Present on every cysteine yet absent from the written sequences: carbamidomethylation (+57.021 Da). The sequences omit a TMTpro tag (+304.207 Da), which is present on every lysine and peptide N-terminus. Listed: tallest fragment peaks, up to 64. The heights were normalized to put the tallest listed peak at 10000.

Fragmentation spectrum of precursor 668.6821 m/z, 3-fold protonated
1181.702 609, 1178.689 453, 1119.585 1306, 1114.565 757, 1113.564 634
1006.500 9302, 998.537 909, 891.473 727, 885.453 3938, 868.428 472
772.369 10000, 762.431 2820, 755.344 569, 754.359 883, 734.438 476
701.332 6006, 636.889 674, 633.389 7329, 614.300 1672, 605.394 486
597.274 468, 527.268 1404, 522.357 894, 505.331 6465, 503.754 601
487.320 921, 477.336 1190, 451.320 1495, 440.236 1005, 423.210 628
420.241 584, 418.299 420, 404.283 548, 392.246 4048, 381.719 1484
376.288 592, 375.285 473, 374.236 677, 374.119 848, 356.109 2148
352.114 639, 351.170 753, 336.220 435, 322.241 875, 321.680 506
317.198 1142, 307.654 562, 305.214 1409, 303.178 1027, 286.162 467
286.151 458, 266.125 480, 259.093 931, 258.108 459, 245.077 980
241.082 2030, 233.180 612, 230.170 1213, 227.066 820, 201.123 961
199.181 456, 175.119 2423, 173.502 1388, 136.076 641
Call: SLQEEDLLASSSHQR
ID confidence: almost certain, 99%
Modified residues: only the fixed ones
Calculated monoisotopic mass: 2003.0244 Da
Mass error: +0.0 ppm
Intensity explained: 81%
Bond coverage: 14 of 14
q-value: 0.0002
Observed mass: 2003.024 Da
Interpreted peaks: 175.119 (y1+), 303.178 (y2+), 440.236 (y3+), 527.268 (y4+), 614.300 (y5+), 307.654 (y5++), 701.332 (y6+), 351.170 (y6++), 772.369 (y7+), 885.453 (y8+), 998.537 (y9+), 1113.564 (y10+), 392.246 (b1+), 505.331 (b2+), 633.389 (b3+), 762.431 (b4+), 891.473 (b5+), 1006.500 (b6+), 1119.585 (b7+), 286.151 (y2-NH3+), 423.210 (y3-NH3+), 597.274 (y5-NH3+), 754.359 (y7-H2O+), 755.344 (y7-NH3+), 868.428 (y8-NH3+), 487.320 (b2-H2O+), 477.336 (a2+), 605.394 (a3+), 734.438 (a4+), 227.066 (int. ED-H2O), 241.082 (int. EE-H2O), 245.077 (int. ED), 258.108 (int. QE), 259.093 (int. EE), 266.125 (int. HQ), 356.109 (int. EED-H2O), 374.119 (int. EED), 305.214 (intact tag), 1114.565 (y10+ isotope)

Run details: The sample comes from Rattus norvegicus. Experimental condition: material: whole brain. The protein sample was treated with trypsin for digestion. The peptide ions were fragmented by HCD; the mass spectrometer was Orbitrap Fusion.